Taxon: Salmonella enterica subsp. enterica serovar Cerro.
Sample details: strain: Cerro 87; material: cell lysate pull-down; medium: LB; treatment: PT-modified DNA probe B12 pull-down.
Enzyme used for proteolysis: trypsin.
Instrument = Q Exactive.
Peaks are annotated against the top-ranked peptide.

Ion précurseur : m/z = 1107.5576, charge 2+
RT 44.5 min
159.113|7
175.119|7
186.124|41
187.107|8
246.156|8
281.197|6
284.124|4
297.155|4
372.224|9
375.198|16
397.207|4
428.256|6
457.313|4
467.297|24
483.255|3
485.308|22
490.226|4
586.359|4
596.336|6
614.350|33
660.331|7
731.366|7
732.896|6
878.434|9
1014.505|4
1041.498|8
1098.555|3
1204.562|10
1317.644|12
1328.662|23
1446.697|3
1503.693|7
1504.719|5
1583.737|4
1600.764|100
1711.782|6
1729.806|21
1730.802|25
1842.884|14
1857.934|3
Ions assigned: a2 159.113 | y1 175.119 | int. GK 186.124 | b2 187.107 | y2 246.156 | int. EPG 284.124 | b4 372.224 | y3 375.198 | int. LEPG 397.207 | a5 457.313 | b5-H2O 467.297 | b5 485.308 | y4 490.226 | a6 586.359 | b6-H2O 596.336 | b6 614.350 | y6 660.331 | y7 731.366 | y8 878.434 | y18^2 1014.505 | y9 1041.498 | parent-H2O^2 1098.555 | y10 1204.562 | y11 1317.644 | y12 1446.697 | y14-NH3 1583.737 | y14 1600.764 | y15-H2O 1711.782 | y15 1729.806 | y15 iso1 1730.802 | y16 1842.884
Peptide matches: {"SVGKLEPGELYYFAGIDEAR": 0.99}
PTMs: none | Calculated monoisotopic mass: 2213.1004 Da | Mass error: +0.1 ppm | Share of listed intensity explained: 87% | Cleavages seen: 15 of 19